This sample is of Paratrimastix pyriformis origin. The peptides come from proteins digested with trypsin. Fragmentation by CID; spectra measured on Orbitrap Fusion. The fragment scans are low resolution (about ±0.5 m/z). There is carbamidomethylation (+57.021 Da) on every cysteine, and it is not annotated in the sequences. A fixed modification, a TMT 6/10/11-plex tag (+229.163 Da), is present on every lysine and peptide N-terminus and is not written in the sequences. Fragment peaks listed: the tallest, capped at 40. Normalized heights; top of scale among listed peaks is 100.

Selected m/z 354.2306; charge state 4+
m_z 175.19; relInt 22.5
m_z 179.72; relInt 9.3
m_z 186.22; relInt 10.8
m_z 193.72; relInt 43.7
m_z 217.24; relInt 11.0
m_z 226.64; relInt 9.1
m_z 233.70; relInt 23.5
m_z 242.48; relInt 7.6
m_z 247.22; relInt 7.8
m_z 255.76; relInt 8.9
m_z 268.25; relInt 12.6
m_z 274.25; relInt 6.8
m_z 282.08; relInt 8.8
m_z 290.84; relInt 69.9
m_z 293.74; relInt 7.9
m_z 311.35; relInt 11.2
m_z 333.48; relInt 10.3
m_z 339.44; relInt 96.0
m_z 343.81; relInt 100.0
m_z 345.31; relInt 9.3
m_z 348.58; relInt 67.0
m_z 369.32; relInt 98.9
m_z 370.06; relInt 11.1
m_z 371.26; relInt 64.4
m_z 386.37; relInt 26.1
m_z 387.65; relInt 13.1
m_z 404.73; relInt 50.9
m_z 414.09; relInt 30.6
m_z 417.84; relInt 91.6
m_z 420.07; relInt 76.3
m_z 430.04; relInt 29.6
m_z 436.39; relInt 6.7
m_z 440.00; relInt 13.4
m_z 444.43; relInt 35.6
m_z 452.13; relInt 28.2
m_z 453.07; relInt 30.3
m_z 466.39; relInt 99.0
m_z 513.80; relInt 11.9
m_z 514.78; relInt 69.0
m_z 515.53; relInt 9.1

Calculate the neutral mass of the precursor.
1412.893 Da, i.e. (m/z − 1.00728) × 4.

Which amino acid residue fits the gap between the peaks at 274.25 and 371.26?
Gap of 97.01 observed, consistent with residue mass 97.05 for proline (P).

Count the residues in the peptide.
Length: 10 residues.

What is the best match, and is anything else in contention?
RPPPPLRPVR, firm, 99%

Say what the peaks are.
- y1, 175.19
- y3²⁺, 186.22
- b1²⁺, 193.72
- b2²⁺, 242.48
- y2, 274.25
- b3²⁺, 290.84
- b4²⁺, 339.44
- y9³⁺, 343.81
- y6²⁺, 369.32
- y3, 371.26
- b1, 386.37
- y7²⁺, 417.84
- b6²⁺, 444.43
- y8²⁺, 466.39
- y9²⁺, 514.78

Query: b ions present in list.
b1, b2, b3, b4 and b6.

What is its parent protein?
RING-type domain-containing protein (PAPYR_2627, A0ABQ8UUW8), residues 436 to 445.

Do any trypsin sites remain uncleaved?
There are none.